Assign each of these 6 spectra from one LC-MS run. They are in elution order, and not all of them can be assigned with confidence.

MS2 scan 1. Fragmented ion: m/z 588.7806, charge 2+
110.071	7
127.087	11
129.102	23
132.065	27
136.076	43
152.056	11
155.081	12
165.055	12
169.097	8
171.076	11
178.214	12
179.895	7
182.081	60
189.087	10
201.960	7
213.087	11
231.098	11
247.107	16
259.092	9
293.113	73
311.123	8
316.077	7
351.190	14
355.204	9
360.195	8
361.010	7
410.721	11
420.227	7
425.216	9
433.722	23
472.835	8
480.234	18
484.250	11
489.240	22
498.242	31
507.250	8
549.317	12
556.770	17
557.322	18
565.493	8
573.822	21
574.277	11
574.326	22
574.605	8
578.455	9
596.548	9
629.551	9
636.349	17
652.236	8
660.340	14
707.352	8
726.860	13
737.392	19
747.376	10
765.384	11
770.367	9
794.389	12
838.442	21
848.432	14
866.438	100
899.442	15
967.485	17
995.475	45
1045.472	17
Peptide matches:
  RKTYSTEEY	90%
Elemental formula: C51H77N13O19
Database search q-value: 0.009
Neutral mass: 1175.547 Da
Order taken from the database: R1-Y4
Peak assignments:
866.438 b7
293.113 y2-18
182.081 y1
995.475 b8
136.076 Imm-Y
498.242 b8^2
433.722 b7^2
489.240 b8-18^2
838.442 a7
737.392 b6
636.349 b5
967.485 a8
848.432 b7-18
549.317 b4
171.076 internal ST-18
231.098 internal TE
213.087 internal TE-18
189.087 internal ST
259.092 internal EE
360.195 b6-18^2
311.123 y2

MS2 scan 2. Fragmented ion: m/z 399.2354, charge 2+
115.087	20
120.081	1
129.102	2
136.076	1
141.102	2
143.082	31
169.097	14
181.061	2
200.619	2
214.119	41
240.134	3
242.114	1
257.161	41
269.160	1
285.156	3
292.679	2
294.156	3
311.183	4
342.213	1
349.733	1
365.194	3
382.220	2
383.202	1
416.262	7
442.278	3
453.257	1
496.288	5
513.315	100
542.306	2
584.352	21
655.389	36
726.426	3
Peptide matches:
  AAAAPRAVA	80%
  AAAALPGAR	10%
Neutral mass: 796.456 Da
Peak assignments under the best match:
513.315 y5
257.161 y5^2
214.119 b3
655.389 y7
143.082 b2
584.352 y6
115.087 a2
169.097 internal AP
416.262 y4
496.288 y5-17
726.426 y8
240.134 internal AAP
285.156 b4
141.102 internal AP-28
292.679 y6^2

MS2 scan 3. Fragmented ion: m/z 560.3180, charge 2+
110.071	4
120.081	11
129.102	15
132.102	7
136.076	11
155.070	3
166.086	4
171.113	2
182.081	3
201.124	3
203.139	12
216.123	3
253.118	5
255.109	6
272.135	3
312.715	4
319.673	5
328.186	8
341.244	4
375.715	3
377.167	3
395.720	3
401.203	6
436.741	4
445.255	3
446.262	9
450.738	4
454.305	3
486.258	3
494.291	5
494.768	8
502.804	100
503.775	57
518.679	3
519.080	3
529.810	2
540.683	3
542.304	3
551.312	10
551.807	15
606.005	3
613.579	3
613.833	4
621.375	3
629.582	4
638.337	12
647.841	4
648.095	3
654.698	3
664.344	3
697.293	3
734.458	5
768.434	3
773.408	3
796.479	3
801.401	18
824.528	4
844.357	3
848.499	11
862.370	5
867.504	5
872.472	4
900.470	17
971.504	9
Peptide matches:
  DRNIRYVAL	98%
Elemental formula: C49H82N16O14
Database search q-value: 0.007
Neutral mass: 1118.621 Da
Order taken from the database: Y6-V7
Peak assignments:
502.804 y8^2
801.401 b6-17
900.470 b7-17
551.807 prec-17^2
203.139 y2
638.337 b5-17
136.076 Imm-Y
848.499 y7
551.312 prec-18^2
971.504 b8-17
328.186 b5^2
494.768 b8^2
132.102 y1
401.203 b6-17^2
255.109 b2-17
734.458 y6
494.291 y8-17^2
319.673 b5-17^2
450.738 b7-17^2
272.135 b2
486.258 b8-17^2
621.375 y5
171.113 internal VA

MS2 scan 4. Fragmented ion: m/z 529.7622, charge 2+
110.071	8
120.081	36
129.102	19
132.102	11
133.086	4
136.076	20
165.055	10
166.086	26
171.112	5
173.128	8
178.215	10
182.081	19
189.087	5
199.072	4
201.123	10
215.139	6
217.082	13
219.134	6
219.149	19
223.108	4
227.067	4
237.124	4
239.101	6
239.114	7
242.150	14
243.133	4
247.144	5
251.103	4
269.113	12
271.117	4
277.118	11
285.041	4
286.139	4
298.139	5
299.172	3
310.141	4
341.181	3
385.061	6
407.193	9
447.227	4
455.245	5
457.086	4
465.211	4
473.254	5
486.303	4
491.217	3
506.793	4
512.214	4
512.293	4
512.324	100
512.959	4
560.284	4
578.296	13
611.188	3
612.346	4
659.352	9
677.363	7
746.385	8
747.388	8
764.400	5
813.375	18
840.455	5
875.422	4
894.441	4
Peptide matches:
  HTPELVSEF	95%
Elemental formula: C48H71N11O16
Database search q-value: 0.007
Neutral mass: 1057.510 Da
Order taken from the database: H1-T2, P3-E4
Peak assignments:
120.081 Imm-F
166.086 y1
578.296 b5
277.118 y2-18
659.352 b6-18
110.071 Imm-H
746.385 b7-18
677.363 b6
239.114 b2
764.400 b7
465.211 b4
560.284 b5-18
447.227 b8^2
875.422 b8-18

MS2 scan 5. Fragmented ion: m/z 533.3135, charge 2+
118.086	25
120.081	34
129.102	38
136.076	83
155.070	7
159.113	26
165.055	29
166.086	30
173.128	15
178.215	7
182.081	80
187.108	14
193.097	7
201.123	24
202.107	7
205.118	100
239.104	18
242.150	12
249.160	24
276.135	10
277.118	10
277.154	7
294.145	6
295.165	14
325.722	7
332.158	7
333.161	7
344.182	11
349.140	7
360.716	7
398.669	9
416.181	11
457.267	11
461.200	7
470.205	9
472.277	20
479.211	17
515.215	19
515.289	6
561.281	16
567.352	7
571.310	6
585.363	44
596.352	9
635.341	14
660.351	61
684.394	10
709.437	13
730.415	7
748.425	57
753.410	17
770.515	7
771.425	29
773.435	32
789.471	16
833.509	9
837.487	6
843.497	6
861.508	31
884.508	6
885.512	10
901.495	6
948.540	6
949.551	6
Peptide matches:
  YIKTELISV	90%
Elemental formula: C50H84N10O15
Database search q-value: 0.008
Neutral mass: 1064.612 Da
Order taken from the database: Y1-I2, K3-E5
Peak assignments:
205.118 y2
136.076 Imm-Y
748.425 b6
861.508 b7
118.086 y1
249.160 a2
472.277 internal IKTE
789.471 y7
187.108 y2-18
635.341 b5
344.182 internal TEL
457.267 internal TELI
833.509 a7
277.154 b2
730.415 b6-18
843.497 b7-18
949.551 b8 isotope
948.540 b8

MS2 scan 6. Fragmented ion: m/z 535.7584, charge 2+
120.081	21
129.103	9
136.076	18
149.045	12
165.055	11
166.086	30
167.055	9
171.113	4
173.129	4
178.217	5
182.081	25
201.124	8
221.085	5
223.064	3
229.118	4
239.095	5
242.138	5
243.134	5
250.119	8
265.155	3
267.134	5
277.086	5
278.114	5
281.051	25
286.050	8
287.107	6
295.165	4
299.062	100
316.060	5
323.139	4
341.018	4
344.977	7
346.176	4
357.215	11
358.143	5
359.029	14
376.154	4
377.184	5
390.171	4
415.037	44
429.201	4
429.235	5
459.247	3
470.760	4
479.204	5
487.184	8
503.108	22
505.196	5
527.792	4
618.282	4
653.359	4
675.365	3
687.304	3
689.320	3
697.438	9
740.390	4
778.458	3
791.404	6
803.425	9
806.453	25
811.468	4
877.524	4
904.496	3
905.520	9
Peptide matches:
  EVM[Oxidation]ELASLY	90%
Elemental formula: C47H75N9O17S
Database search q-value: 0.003
Neutral mass: 1069.502 Da
Order taken from the database: E1-V2
Peak assignments:
182.081 y1
136.076 Imm-Y
487.184 b4-18
201.124 a2
358.143 b3-18
505.196 b4
618.282 b5
295.165 y2
229.118 b2
376.154 b3
689.320 b6

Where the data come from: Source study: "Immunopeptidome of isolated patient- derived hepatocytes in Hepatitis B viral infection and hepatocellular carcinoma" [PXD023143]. Sample organism: Homo sapiens. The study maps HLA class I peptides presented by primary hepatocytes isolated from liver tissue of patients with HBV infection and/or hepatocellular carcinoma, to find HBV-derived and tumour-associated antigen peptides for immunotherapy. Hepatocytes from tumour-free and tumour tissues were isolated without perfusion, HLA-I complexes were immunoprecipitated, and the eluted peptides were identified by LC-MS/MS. Experimental condition: extract: HLA-I bound peptides (immunoprecipitation). Keep in mind that nobody digested this sample with a protease before measuring it. Instrument and fragmentation method: Orbitrap Fusion Lumos, HCD.